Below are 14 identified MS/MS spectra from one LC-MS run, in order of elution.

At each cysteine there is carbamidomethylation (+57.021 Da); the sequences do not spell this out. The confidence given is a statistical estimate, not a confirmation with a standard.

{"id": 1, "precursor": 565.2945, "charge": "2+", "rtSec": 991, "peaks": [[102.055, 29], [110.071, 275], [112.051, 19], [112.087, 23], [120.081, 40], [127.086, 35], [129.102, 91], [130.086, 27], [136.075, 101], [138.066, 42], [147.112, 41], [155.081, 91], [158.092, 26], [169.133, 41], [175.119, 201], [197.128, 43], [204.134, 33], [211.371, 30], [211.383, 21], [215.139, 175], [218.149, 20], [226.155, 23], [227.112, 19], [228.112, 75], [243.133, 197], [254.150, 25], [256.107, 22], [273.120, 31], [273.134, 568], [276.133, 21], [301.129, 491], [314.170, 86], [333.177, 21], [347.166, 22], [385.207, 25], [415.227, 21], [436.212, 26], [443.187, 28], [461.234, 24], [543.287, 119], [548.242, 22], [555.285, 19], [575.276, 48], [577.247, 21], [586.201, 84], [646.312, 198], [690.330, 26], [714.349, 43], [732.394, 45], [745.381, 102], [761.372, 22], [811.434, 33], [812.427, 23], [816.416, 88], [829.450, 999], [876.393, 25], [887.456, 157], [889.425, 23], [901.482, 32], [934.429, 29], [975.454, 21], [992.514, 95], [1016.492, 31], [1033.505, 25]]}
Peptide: LEAAVANQEGK
Probability correct: 99%
Alternatives: n/a
Chemical formula: C47H80N14O18
Monoisotopic mass: 1128.5775 Da
Mass error: -2.7 ppm
Intensity explained: 26%
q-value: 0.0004
Measured neutral mass: 1128.574 Da
Annotated peaks: 147.11 [y1], 204.13 [y2], 333.18 [y3], 461.23 [y4], 575.28 [y5], 646.31 [y6], 745.38 [y7], 816.42 [y8], 887.46 [y9], 1016.49 [y10], 243.13 [b2], 314.17 [b3], 385.21 [b4], 129.10 [y1-H2O], 130.09 [y1-NH3], 215.14 [a2], 443.19 [int(ANQE)], 102.06 [immonium E]

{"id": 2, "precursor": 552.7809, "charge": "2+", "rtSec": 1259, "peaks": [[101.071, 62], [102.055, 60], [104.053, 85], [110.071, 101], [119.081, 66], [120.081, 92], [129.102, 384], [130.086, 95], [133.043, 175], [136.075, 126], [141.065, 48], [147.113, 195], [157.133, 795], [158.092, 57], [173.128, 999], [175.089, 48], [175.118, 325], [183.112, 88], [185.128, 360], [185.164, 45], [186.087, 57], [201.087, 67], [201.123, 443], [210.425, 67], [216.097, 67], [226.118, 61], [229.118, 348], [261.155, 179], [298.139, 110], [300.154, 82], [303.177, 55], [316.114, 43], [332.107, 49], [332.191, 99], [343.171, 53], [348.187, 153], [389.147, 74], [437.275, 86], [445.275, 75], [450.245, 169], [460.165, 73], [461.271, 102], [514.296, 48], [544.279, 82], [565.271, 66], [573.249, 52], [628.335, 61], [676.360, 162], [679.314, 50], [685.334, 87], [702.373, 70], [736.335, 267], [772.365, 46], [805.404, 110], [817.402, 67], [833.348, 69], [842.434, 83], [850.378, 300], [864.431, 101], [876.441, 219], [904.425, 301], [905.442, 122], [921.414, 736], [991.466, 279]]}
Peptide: IDAESQLSNK
Probability correct: 99%
Alternatives: n/a
Chemical formula: C45H77N13O19
Monoisotopic mass: 1103.5459 Da
Mass error: +1.2 ppm
Intensity explained: 29%
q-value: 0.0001
Measured neutral mass: 1103.547 Da
Annotated peaks: 147.11 [y1], 261.16 [y2], 348.19 [y3], 461.27 [y4], 676.36 [y6], 805.40 [y7], 876.44 [y8], 991.47 [y9], 229.12 [b2], 300.15 [b3], 129.10 [y1-H2O], 130.09 [y1-NH3], 201.12 [a2], 316.11 [int(DAE)], 101.07 [immonium Q], 102.06 [immonium E]

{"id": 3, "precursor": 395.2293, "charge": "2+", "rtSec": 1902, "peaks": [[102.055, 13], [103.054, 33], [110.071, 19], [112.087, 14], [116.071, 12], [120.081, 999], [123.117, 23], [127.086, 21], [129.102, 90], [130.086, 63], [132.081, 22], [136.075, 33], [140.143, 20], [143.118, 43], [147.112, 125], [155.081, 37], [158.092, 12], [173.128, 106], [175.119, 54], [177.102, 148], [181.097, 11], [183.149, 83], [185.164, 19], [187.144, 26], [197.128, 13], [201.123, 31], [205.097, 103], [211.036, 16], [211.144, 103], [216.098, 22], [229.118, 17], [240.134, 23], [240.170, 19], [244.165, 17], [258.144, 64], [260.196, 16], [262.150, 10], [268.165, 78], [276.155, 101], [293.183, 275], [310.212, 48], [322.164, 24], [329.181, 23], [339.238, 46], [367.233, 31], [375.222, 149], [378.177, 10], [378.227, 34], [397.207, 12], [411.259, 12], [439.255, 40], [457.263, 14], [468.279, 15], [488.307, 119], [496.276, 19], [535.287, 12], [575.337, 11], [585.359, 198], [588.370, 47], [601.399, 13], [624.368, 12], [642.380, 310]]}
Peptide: FGPLVEK
Probability correct: 99%
Alternatives: n/a
Chemical formula: C38H60N8O10
Monoisotopic mass: 788.4432 Da
Mass error: +1.0 ppm
Intensity explained: 79%
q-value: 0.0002
Measured neutral mass: 788.444 Da
Annotated peaks: 147.11 [y1], 276.16 [y2], 375.22 [y3], 488.31 [y4], 585.36 [y5], 293.18 [y5++], 642.38 [y6], 205.10 [b2], 129.10 [y1-H2O], 130.09 [y1-NH3], 258.14 [y2-H2O], 624.37 [y6-H2O], 177.10 [a2], 127.09 [int(GP-CO)], 155.08 [int(GP)], 183.15 [int(PL-CO)], 201.12 [int(VE-CO)], 211.14 [int(PL)], 229.12 [int(VE)], 268.17 [int(GPL)], 310.21 [int(PLV)], 367.23 [int(GPLV)], 439.26 [int(PLVE)], 102.06 [immonium E], 120.08 [immonium F]

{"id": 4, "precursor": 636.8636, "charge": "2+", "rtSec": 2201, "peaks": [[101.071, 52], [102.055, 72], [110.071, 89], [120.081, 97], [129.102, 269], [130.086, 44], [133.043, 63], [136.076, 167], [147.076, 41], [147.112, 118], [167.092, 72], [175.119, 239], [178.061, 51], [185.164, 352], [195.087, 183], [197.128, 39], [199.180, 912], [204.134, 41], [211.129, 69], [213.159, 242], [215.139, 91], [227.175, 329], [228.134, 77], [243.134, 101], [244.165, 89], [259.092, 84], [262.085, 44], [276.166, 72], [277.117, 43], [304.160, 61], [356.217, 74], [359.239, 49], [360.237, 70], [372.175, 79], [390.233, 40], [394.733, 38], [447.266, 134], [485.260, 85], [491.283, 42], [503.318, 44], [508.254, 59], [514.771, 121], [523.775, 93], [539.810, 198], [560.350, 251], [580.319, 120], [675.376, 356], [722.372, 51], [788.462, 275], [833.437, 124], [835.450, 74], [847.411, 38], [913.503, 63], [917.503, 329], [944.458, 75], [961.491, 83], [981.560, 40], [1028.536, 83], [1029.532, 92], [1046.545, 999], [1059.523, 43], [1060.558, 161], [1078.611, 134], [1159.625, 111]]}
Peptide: VIVQNTDLSVGK
Probability correct: 90%
Alternatives: n/a
Chemical formula: C55H97N15O19
Monoisotopic mass: 1271.7085 Da
Mass error: +3.2 ppm
Intensity explained: 19%
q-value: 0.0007
Measured neutral mass: 1271.713 Da
Annotated peaks: 147.11 [y1], 204.13 [y2], 390.23 [y4], 503.32 [y5], 833.44 [y8], 961.49 [y9], 1060.56 [y10], 213.16 [b2], 129.10 [y1-H2O], 130.09 [y1-NH3], 944.46 [y9-NH3], 185.16 [a2], 101.07 [immonium Q]

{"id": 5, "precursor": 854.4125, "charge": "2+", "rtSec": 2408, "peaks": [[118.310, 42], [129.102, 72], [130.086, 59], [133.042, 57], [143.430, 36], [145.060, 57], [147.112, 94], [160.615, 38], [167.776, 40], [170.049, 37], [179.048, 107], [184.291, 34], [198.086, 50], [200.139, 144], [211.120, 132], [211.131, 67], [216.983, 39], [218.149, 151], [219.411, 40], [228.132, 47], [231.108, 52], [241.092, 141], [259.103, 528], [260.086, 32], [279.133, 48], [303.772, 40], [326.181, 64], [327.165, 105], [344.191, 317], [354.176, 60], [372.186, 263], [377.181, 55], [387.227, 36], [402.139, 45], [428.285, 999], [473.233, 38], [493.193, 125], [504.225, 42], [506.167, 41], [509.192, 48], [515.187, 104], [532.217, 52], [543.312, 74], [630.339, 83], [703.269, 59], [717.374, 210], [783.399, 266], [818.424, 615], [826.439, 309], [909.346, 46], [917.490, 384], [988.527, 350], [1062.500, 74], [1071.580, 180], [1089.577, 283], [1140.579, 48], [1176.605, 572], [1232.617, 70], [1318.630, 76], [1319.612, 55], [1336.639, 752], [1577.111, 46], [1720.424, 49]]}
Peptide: GSNICSTAVTSSDPLAK
Probability correct: 99%
Alternatives: n/a
Chemical formula: C69H118N20O28S
Monoisotopic mass: 1706.8145 Da
Mass error: -2.4 ppm
Intensity explained: 74%
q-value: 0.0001
Measured neutral mass: 1706.810 Da
Annotated peaks: 147.11 [y1], 218.15 [y2], 428.29 [y4], 543.31 [y5], 630.34 [y6], 717.37 [y7], 818.42 [y8], 917.49 [y9], 988.53 [y10], 1089.58 [y11], 1176.61 [y12], 1336.64 [y13], 145.06 [b2], 259.10 [b3], 372.19 [b4], 532.22 [b5], 129.10 [y1-H2O], 130.09 [y1-NH3], 200.14 [y2-H2O], 1318.63 [y13-H2O], 1319.61 [y13-NH3], 241.09 [b3-H2O], 354.18 [b4-H2O], 515.19 [b5-NH3], 703.27 [b7-NH3], 231.11 [a3], 344.19 [a4], 504.23 [a5], 228.13 [int(NI)], 133.04 [immonium C(cam)]

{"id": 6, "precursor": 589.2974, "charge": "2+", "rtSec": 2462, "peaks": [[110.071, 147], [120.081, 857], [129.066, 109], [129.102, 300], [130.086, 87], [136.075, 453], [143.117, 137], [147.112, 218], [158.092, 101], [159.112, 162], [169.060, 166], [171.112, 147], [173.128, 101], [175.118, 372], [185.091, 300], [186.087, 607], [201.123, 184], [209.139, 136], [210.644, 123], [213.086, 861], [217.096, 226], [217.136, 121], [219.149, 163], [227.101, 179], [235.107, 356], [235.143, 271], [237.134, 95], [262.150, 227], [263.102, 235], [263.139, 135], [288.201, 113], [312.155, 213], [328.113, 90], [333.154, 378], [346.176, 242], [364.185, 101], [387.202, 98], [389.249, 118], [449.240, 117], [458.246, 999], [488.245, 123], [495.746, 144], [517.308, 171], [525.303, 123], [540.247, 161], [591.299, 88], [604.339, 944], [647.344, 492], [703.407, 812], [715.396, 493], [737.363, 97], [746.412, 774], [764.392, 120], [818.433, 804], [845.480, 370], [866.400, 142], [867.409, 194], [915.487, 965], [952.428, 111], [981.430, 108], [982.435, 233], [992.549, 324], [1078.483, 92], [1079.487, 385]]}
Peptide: FDPDVSQTLR
Probability correct: 99%
Alternatives: n/a
Chemical formula: C51H80N14O18
Monoisotopic mass: 1176.5775 Da
Mass error: +2.3 ppm
Intensity explained: 40%
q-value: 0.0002
Measured neutral mass: 1176.580 Da
Annotated peaks: 175.12 [y1], 288.20 [y2], 389.25 [y3], 517.31 [y4], 604.34 [y5], 703.41 [y6], 818.43 [y7], 915.49 [y8], 458.25 [y8++], 263.10 [b2], 158.09 [y1-NH3], 449.24 [y8-H2O++], 235.11 [a2], 312.16 [int(PDV)], 328.11 [int(DPD)], 120.08 [immonium F]

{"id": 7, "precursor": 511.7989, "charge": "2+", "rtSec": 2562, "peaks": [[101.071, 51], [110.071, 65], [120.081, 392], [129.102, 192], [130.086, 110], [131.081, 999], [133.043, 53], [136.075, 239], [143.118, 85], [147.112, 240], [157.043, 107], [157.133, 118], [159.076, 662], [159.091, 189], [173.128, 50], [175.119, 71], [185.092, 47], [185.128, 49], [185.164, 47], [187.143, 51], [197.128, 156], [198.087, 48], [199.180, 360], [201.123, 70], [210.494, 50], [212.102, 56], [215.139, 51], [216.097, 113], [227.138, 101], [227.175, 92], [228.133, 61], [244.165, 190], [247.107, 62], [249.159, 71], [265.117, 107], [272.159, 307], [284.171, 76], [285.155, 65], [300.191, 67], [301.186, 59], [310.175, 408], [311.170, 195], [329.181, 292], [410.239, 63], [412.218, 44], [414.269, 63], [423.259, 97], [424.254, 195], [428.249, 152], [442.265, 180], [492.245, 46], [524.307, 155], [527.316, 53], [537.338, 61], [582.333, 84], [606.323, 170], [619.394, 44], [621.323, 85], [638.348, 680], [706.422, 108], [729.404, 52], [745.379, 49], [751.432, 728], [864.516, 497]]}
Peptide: SALINTIYK
Probability correct: 99%
Alternatives: n/a
Chemical formula: C47H79N11O14
Monoisotopic mass: 1021.5808 Da
Mass error: +2.4 ppm
Intensity explained: 71%
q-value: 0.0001
Measured neutral mass: 1021.583 Da
Annotated peaks: 147.11 [y1], 310.18 [y2], 423.26 [y3], 524.31 [y4], 638.35 [y5], 751.43 [y6], 864.52 [y7], 159.08 [b2], 272.16 [b3], 129.10 [y1-H2O], 130.09 [y1-NH3], 621.32 [y5-NH3], 131.08 [a2], 244.17 [a3], 157.13 [int(AL-CO)], 185.13 [int(AL)], 187.14 [int(TI-CO)], 197.13 [int(TI-H2O)], 198.09 [int(NT-H2O)], 199.18 [int(LI-CO)], 215.14 [int(TI)], 216.10 [int(NT)], 227.18 [int(LI)], 228.13 [int(IN)], 311.17 [int(INT-H2O)], 329.18 [int(INT)], 442.27 [int(LINT)], 492.25 [int(NTIY)], 136.08 [immonium Y]

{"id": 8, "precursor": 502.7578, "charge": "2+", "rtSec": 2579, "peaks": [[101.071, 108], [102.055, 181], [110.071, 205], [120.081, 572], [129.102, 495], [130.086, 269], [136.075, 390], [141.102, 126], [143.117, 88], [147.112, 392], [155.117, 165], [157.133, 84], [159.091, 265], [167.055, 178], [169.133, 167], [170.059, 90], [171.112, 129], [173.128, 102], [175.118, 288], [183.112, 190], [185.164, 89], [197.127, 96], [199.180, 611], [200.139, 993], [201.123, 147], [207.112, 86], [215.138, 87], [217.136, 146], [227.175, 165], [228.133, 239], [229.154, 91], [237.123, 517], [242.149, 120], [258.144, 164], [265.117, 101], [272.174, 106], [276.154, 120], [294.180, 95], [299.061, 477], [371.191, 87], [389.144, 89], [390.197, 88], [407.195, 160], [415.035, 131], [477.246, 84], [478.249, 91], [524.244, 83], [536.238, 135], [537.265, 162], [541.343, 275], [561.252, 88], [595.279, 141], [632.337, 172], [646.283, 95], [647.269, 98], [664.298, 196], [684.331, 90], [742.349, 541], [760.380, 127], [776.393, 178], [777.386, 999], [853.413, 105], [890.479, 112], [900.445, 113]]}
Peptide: NILQEMEK
Probability correct: 99%
Alternatives: n/a
Chemical formula: C42H73N11O15S
Monoisotopic mass: 1003.5008 Da
Mass error: +0.2 ppm
Intensity explained: 35%
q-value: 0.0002
Measured neutral mass: 1003.501 Da
Annotated peaks: 147.11 [y1], 276.15 [y2], 407.20 [y3], 536.24 [y4], 664.30 [y5], 777.39 [y6], 228.13 [b2], 129.10 [y1-H2O], 130.09 [y1-NH3], 258.14 [y2-H2O], 646.28 [y5-H2O], 647.27 [y5-NH3], 200.14 [a2], 371.19 [int(LQE)], 101.07 [immonium Q], 102.06 [immonium E]

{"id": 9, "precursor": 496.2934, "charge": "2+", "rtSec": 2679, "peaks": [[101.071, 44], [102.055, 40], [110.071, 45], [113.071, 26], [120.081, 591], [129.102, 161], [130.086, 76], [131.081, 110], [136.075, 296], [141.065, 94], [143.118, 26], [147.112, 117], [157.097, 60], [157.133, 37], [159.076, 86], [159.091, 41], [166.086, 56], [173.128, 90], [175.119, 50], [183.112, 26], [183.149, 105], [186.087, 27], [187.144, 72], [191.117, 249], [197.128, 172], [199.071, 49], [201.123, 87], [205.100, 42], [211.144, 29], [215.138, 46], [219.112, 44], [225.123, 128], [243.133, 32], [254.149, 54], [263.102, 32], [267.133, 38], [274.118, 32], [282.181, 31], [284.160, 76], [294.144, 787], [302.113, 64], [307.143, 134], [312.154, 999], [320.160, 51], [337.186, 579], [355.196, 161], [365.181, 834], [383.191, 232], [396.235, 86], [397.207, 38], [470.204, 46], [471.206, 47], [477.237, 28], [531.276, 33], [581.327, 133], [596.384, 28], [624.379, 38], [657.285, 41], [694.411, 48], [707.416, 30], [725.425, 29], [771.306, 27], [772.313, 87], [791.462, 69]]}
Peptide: ISPIALYSK
Probability correct: 90%
Alternatives: n/a
Chemical formula: C47H78N10O13
Monoisotopic mass: 990.5750 Da
Mass error: -2.8 ppm
Intensity explained: 15%
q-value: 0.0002
Measured neutral mass: 990.572 Da
Annotated peaks: 147.11 [y1], 397.21 [y3], 581.33 [y5], 694.41 [y6], 791.46 [y7], 396.24 [y7++], 201.12 [b2], 129.10 [y1-H2O], 130.09 [y1-NH3], 183.11 [b2-H2O], 173.13 [a2], 136.08 [immonium Y]

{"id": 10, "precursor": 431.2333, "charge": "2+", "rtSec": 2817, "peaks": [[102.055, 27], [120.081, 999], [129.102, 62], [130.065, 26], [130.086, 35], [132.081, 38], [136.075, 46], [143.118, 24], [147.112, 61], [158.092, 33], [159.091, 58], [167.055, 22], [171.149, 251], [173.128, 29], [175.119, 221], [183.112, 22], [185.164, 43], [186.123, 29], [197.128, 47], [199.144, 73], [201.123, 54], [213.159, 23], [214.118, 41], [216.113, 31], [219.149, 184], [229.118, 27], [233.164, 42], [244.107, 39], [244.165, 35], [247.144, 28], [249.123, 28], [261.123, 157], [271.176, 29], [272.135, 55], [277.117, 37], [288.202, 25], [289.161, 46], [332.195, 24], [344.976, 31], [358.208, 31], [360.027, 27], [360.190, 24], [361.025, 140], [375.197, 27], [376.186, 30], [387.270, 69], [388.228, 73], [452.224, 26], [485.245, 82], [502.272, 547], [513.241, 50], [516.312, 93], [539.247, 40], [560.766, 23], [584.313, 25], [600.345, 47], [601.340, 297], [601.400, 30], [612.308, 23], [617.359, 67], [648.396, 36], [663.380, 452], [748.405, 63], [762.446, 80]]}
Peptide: [Acetyl]-AFVNVNR
Probability correct: 99%
Alternatives: n/a
Chemical formula: C38H60N12O11
Monoisotopic mass: 860.4505 Da
Mass error: +1.9 ppm
Intensity explained: 53%
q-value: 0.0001
Measured neutral mass: 860.452 Da
Annotated peaks: 175.12 [y1], 289.16 [y2], 388.23 [y3], 502.27 [y4], 601.34 [y5], 748.41 [y6], 261.12 [b2], 360.19 [b3], 158.09 [y1-NH3], 272.14 [y2-NH3], 485.25 [y4-NH3], 584.31 [y5-NH3], 332.20 [a3], 186.12 [int(VN-CO)], 214.12 [int(VN)], 219.15 [int(FV-CO)], 247.14 [int(FV)], 120.08 [immonium F]

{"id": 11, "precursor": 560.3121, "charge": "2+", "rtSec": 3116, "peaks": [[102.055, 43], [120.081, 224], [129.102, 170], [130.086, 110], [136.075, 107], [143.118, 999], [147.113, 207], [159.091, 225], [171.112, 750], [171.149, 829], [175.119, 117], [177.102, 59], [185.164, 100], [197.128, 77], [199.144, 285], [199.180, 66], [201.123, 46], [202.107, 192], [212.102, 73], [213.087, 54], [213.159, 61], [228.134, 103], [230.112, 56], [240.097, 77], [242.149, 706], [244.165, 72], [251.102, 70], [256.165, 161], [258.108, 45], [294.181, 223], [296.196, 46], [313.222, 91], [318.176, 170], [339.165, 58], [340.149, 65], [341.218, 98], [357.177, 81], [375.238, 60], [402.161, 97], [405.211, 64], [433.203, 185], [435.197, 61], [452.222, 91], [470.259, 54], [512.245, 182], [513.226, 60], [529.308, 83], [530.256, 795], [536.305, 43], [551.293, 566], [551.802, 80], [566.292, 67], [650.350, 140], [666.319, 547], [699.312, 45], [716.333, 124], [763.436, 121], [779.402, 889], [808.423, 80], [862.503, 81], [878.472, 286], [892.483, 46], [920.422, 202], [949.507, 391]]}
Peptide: GIAVLDVNYR
Probability correct: 99%
Alternatives: n/a
Chemical formula: C50H82N14O15
Monoisotopic mass: 1118.6084 Da
Mass error: +1.1 ppm
Intensity explained: 48%
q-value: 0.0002
Measured neutral mass: 1118.610 Da
Annotated peaks: 175.12 [y1], 452.22 [y3], 551.29 [y4], 666.32 [y5], 779.40 [y6], 878.47 [y7], 949.51 [y8], 171.11 [b2], 242.15 [b3], 341.22 [b4], 435.20 [y3-NH3], 143.12 [a2], 313.22 [a4], 551.80 [precursor-NH3++], 185.16 [int(VL-CO)], 213.16 [int(VL)], 136.08 [immonium Y]

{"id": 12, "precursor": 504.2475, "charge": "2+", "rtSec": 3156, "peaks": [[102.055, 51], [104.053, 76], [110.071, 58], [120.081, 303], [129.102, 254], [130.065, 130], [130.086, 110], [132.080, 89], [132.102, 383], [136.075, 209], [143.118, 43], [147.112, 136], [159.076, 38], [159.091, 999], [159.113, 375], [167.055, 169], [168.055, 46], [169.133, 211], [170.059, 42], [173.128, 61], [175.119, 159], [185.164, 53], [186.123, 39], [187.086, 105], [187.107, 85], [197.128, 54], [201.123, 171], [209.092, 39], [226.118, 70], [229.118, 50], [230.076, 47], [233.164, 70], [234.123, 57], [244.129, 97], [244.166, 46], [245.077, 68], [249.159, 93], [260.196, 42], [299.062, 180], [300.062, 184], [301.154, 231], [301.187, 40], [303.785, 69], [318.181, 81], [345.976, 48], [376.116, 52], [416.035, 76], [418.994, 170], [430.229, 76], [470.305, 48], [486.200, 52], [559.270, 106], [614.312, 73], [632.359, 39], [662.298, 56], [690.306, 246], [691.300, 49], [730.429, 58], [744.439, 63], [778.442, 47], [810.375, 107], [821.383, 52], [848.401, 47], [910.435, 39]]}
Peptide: SVKDEMWI
Probability correct: 98%
Alternatives: n/a
Chemical formula: C45H70N10O14S
Monoisotopic mass: 1006.4794 Da
Mass error: +1.1 ppm
Intensity explained: 35%
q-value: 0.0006
Measured neutral mass: 1006.480 Da
Annotated peaks: 132.10 [y1], 318.18 [y2], 821.38 [y6], 187.11 [b2], 430.23 [b4], 559.27 [b5], 690.31 [b6], 159.11 [a2], 376.12 [int(DEM)], 102.06 [immonium E], 104.05 [immonium M], 159.09 [immonium W]

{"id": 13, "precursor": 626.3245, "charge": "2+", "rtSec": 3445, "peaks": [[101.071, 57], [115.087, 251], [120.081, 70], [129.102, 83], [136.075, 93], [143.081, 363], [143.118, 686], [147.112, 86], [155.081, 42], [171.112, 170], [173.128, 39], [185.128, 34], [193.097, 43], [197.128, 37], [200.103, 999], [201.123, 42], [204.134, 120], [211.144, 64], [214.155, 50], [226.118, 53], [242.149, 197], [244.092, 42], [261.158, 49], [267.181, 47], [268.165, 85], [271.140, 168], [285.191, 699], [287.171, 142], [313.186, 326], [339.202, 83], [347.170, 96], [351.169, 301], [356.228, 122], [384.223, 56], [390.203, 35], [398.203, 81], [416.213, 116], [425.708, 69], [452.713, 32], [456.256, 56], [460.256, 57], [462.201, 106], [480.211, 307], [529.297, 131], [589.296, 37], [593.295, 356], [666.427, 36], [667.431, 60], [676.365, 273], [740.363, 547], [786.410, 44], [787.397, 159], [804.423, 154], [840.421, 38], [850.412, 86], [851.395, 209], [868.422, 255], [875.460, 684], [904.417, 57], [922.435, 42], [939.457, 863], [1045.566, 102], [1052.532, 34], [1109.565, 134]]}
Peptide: AAGIAQFLEM[Oxidation]GK
Probability correct: 99%
Alternatives: n/a
Chemical formula: C55H90N14O17S
Monoisotopic mass: 1250.6329 Da
Mass error: +1.2 ppm
Intensity explained: 86%
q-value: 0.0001
Measured neutral mass: 1250.634 Da
Annotated peaks: 147.11 [y1], 204.13 [y2], 351.17 [y3], 480.21 [y4], 593.30 [y5], 740.36 [y6], 868.42 [y7], 939.46 [y8], 1109.57 [y10], 143.08 [b2], 200.10 [b3], 313.19 [b4], 384.22 [b5], 129.10 [y1-H2O], 287.17 [y3-CH4SO], 416.21 [y4-CH4SO], 462.20 [y4-H2O], 529.30 [y5-CH4SO], 676.37 [y6-CH4SO], 804.42 [y7-CH4SO], 850.41 [y7-H2O], 851.40 [y7-NH3], 425.71 [y7-H2O++], 875.46 [y8-CH4SO], 922.44 [y8-NH3], 1045.57 [y10-CH4SO], 115.09 [a2], 285.19 [a4], 356.23 [a5], 143.12 [int(GI-CO)], 171.11 [int(GI)], 185.13 [int(IA)], 242.15 [int(AGI)], 261.16 [int(FL)], 347.17 [int(AQF)], 390.20 [int(FLE)], 460.26 [int(IAQF)], 101.07 [immonium Q], 120.08 [immonium F]

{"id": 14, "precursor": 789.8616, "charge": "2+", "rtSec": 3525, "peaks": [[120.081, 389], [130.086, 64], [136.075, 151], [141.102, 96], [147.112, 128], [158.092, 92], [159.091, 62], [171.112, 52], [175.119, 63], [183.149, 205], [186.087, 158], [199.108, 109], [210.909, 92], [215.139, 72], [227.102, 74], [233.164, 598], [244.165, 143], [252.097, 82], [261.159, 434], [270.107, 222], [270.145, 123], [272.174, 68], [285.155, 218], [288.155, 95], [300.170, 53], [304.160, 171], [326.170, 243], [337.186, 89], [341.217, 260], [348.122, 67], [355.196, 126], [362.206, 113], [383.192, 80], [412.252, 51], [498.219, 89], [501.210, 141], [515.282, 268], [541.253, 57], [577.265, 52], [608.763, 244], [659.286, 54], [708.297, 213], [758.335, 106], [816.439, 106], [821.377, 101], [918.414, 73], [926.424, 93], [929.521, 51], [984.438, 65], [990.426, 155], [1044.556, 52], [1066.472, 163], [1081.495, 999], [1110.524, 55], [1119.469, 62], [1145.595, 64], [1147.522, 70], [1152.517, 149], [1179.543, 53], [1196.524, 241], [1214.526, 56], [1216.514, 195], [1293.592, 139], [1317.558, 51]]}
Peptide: DGPIDPYLGTMDER
Probability correct: 99%
Alternatives: n/a
Chemical formula: C67H103N17O25S
Monoisotopic mass: 1577.7032 Da
Mass error: +3.5 ppm
Intensity explained: 35%
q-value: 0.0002
Measured neutral mass: 1577.709 Da
Annotated peaks: 175.12 [y1], 304.16 [y2], 708.30 [y6], 821.38 [y7], 984.44 [y8], 1081.50 [y9], 541.25 [y9++], 1196.52 [y10], 270.11 [b3], 383.19 [b4], 498.22 [b5], 758.34 [b7], 158.09 [y1-NH3], 252.10 [b3-H2O], 577.27 [b6-H2O], 355.20 [a4], 326.17 [int(PID)], 348.12 [int(TMD)], 136.08 [immonium Y]

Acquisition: The sample originates from Actinia fragacea. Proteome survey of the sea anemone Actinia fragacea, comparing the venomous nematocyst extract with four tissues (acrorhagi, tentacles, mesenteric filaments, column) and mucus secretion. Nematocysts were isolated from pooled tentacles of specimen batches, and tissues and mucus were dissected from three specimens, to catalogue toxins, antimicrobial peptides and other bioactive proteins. The sample: material: nematocysts; extract: SDT buffer protein extract, trypsin digest. Digestion: trypsin. Tandem mass spectra were obtained on Q Exactive HF.